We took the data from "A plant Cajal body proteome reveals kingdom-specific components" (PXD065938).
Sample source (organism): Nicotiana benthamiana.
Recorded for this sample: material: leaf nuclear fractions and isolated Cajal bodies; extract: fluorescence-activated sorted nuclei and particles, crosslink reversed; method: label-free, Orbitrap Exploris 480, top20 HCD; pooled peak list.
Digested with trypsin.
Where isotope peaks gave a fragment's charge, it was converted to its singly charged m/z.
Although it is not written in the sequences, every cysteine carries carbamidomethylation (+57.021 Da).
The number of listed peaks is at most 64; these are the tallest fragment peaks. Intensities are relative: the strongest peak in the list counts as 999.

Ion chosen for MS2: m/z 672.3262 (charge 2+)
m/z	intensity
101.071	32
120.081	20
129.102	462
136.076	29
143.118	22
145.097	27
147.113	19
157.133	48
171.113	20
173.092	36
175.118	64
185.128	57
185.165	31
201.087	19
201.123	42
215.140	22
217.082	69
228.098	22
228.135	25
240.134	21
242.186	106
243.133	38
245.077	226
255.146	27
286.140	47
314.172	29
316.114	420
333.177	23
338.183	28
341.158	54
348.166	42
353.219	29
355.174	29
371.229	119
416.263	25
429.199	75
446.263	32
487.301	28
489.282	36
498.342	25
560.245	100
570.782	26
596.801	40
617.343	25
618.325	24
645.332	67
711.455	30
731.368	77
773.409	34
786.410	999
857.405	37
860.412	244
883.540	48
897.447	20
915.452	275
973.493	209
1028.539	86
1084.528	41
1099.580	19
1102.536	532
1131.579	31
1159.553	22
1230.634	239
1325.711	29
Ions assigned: 175.118 is y1 +R, 489.282 is y4 +LNS, 618.325 is y5 +E, 786.410 is y7 +PA, 915.452 is y8 +E, 1028.539 is y9 +L, 1099.580 is y10 +A, 245.077 is b2 +DE, 316.114 is b3 +A, 429.199 is b4 +L, 897.447 is y8-H2O, 217.082 is a2, 157.133 is AL-CO internal, 173.092 is EA-CO internal, 185.128 is AL internal, 201.087 is EA internal, 215.140 is LE-CO internal, 228.135 is LN internal, 243.133 is LE internal, 314.172 is EAL internal
Sequence: DEALEPAELNSR
Confidence: very high
Mods: none
Chemical formula: C55H90N16O23
Theoretical neutral mass: 1342.6365 Da
Explained intensity: 45%
Bond coverage: 7 of 11
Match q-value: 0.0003
Neutral mass: 1342.638 Da